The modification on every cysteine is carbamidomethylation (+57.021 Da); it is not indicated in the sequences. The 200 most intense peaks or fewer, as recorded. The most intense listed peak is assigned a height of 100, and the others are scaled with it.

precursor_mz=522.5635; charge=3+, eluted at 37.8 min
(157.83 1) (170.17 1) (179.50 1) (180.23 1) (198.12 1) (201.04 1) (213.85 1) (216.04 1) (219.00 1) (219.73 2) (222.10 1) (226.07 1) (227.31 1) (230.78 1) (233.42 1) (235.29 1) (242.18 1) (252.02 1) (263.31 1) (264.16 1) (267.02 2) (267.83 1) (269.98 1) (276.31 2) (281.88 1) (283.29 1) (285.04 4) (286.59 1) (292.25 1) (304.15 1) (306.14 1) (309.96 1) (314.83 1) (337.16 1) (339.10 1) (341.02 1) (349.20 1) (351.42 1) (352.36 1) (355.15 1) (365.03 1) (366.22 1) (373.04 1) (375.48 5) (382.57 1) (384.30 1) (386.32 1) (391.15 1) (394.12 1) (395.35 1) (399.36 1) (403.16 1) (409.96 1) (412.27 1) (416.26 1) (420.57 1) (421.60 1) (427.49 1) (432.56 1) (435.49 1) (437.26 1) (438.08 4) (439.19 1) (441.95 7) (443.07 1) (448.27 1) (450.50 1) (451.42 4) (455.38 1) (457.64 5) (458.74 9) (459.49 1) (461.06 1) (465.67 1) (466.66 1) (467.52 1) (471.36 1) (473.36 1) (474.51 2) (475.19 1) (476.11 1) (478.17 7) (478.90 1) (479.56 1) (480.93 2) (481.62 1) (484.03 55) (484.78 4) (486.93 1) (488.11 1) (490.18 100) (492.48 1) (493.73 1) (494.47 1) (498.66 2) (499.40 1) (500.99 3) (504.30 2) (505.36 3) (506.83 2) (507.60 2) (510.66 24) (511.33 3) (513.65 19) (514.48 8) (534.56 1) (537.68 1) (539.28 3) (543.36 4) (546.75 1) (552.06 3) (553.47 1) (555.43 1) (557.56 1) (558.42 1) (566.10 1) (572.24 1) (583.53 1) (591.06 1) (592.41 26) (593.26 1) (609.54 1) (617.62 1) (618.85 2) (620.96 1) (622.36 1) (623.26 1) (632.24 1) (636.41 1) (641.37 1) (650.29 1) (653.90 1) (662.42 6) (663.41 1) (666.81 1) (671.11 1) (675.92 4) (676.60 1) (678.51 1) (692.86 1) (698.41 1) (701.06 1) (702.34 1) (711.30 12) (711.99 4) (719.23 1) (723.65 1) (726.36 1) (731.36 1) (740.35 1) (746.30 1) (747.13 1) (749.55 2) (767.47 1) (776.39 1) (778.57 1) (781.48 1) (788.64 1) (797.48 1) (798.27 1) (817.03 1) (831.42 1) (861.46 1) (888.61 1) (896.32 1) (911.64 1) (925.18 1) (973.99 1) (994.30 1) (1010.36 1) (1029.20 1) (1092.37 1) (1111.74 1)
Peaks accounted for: 490.18 (parent-H3PO4³⁺) | 592.41 (y11²⁺) | 711.30 (y13²⁺) | 458.74 (y8²⁺) | 662.42 (y13-H3PO4²⁺) | 457.64 (b9²⁺) | 375.48 (y7²⁺) | 438.08 (y4) | 675.92 (y12²⁺) | 285.04 (b4-H3PO4) | 543.36 (y11-H3PO4²⁺) | 539.28 (y5) | 505.36 (b10-H2O²⁺)
Likeliest peptide: GSAS[+79.9663]PGLS[+79.9663]PLTPGHK (firm, 98%)
Modifications: phosphorylation on S4 and phosphorylation on S8; Chemical formula: C61H102N18O26P2; Error: -0.1 ppm; Intensity explained: 43%; Cleavages seen: 8 of 14; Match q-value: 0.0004; Taxon: Mus musculus

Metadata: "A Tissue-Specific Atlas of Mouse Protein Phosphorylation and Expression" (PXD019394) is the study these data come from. Sampled organism(s): Mus musculus. Conditions of this sample: run type: fraction series; material: testis; extract: phosphopeptides, SCX-IMAC enrichment; fraction: 6. The peptides result from digestion with trypsin. MS instrument: LTQ Orbitrap | fragmentation: CID. Fragments were measured at unit resolution, so match them within 0.5 m/z.